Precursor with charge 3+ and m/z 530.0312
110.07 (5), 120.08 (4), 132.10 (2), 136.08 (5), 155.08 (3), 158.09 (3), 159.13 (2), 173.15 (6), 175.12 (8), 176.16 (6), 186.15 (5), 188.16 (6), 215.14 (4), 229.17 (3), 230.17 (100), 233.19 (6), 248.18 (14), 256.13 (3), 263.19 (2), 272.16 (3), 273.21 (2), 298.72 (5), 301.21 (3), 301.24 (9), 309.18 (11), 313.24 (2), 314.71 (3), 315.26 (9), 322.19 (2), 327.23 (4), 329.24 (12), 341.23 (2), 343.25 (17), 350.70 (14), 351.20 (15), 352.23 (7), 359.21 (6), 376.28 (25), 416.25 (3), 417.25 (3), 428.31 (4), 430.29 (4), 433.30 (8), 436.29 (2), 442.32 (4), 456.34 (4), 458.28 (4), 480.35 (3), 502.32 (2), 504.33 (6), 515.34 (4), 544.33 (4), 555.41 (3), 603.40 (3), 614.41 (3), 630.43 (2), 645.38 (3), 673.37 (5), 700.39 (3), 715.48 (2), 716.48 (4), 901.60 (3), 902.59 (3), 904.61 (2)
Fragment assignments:
m/z 230.17: intact tag
m/z 301.24: a1
m/z 329.24: b1
m/z 376.28: y1
m/z 428.31: b2
m/z 515.34: b3
m/z 614.41: b4
m/z 630.43: y7^2+
Hits:
* (+229.16)-VVSVIQK(+229.16)K(+229.16) (probable)
Modifications: a TMT 6/10/11-plex tag on the N-terminus, a TMT 6/10/11-plex tag on K7 and a TMT 6/10/11-plex tag on K8; Monoisotopic mass: 1587.0692 Da; Explained intensity: 37%; Bonds covered: 5 of 7; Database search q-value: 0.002

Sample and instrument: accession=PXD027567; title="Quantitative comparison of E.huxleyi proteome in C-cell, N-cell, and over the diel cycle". The sample originates from Emiliania huxleyi. Digestion: trypsin. Instrument = Q Exactive HF; fragmentation = HCD.